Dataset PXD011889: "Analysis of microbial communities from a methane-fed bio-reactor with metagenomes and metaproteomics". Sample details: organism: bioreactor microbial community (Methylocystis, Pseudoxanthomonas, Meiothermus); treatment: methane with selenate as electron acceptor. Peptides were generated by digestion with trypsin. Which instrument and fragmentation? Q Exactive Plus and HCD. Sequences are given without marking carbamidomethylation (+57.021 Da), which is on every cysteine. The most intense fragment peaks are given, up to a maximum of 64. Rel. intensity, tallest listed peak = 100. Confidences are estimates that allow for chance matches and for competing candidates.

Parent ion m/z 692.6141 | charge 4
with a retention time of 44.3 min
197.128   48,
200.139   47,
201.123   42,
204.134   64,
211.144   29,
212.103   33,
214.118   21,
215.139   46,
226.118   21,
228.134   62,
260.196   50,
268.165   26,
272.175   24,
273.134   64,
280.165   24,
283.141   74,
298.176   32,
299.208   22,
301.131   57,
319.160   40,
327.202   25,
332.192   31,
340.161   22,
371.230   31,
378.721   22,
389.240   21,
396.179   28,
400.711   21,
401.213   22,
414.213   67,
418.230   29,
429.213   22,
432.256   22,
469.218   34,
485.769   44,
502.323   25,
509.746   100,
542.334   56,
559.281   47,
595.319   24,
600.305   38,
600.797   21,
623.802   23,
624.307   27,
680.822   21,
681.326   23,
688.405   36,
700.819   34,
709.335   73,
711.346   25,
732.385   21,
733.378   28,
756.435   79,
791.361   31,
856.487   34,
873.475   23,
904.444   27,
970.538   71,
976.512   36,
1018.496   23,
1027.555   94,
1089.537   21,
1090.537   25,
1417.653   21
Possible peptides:
  W[Dioxidation]HVHAQINVEGGGPIIGPGQWIEIK (fair)
Measured neutral mass: 2766.427 Da
Peak annotations: internal GGP (212.103); y2 (260.196); internal GPI (268.165); internal PGQ (283.141); internal INV (327.202); b8^3 (340.161); y3-H2O (371.230); y3 (389.240); b6^2 (396.179); internal WIE (429.213); internal PGQW (469.218); y8^2 (485.769); y4 (502.323); b8^2 (509.746); b9^2 (559.281); b10^2 (623.802); b10^2 13C (624.307); b12^2 (680.822); b12^2 13C (681.326); y5 (688.405); b13-NH3^2 (700.819); b13^2 (709.335); internal PGQWIE (711.346); b6 (791.361); y7 (873.475); b7 (904.444); y8 (970.538); b8 (1018.496); y9 (1027.555); b13 (1417.653)